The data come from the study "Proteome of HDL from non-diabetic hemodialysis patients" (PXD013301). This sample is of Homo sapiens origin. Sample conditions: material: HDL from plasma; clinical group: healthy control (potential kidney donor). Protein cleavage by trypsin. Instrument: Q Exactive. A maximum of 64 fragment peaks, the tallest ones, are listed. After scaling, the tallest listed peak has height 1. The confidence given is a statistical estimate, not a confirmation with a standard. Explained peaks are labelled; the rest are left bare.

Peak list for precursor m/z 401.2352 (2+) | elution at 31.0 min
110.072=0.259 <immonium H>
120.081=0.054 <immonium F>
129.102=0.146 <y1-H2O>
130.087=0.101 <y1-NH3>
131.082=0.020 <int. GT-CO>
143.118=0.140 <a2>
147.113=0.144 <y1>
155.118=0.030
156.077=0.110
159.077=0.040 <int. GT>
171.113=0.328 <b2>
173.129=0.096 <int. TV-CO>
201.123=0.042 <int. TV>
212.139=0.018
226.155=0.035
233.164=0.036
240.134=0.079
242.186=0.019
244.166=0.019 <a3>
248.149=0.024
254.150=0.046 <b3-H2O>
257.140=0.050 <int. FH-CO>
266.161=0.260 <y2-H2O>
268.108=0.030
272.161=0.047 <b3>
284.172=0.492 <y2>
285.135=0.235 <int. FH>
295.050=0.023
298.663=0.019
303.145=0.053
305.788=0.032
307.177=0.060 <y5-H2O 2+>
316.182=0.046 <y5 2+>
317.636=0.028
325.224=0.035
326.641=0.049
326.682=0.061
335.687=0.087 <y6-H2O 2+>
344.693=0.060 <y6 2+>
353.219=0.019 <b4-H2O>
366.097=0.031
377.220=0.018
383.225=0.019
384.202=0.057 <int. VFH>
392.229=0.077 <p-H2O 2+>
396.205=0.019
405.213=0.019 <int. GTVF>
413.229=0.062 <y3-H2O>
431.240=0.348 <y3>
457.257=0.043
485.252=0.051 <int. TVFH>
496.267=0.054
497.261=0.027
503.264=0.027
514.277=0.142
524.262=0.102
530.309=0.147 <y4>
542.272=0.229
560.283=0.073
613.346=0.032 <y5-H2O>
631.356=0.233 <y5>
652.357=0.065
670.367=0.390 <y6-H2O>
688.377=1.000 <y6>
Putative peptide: IGTVFHK [0.99]
Molecular formula: C38H60N10O9
Theoretical neutral mass: 800.4545 Da
Intensity explained: 77%
Bonds covered: 6 of 6
Measured neutral mass: 800.456 Da
Termini: one end was not made by the enzyme